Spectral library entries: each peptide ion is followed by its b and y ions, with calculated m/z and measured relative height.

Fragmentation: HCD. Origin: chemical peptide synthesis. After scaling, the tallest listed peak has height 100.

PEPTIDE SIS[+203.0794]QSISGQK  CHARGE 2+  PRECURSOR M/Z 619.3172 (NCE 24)
147.1128 13 y1
201.1234 100 b2
275.1714 2 y2
332.1928 18 y3
374.2034 2 y7++
419.2249 51 y4
519.2591 6 y8++
532.3090 14 y5
619.3409 72 y6
747.3995 31 y7
906.4415 3 b7
1037.5110 26 y8

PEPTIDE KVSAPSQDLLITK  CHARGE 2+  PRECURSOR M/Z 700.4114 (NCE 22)
147.1128 15 y1
228.1707 29 b2
248.1605 41 y2
315.2027 7 b3
361.2445 12 y3
386.2398 50 b4
507.7951 7 y9++
520.2928 6 b10++
576.8348 4 b11++
587.4127 23 y5
627.3586 12 b12++
636.3639 17 y12++
813.4101 20 b8
1014.5830 97 y9
1039.5782 19 b10
1085.6201 17 y10
1152.6624 38 b11
1172.6521 100 y11
1253.7100 6 b12
1271.7206 40 y12

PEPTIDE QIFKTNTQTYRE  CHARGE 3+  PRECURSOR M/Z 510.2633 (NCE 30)
148.0604 14 y1
242.1499 5 b2
284.6399 3 y4++
304.1616 7 y2
467.2249 35 y3
568.2725 100 y4
570.7858 22 y9++
644.3200 46 y10++
696.3311 33 y5
700.8621 4 y11++
797.3788 13 y6
833.4516 3 b7
911.4218 7 y7
1012.4694 19 y8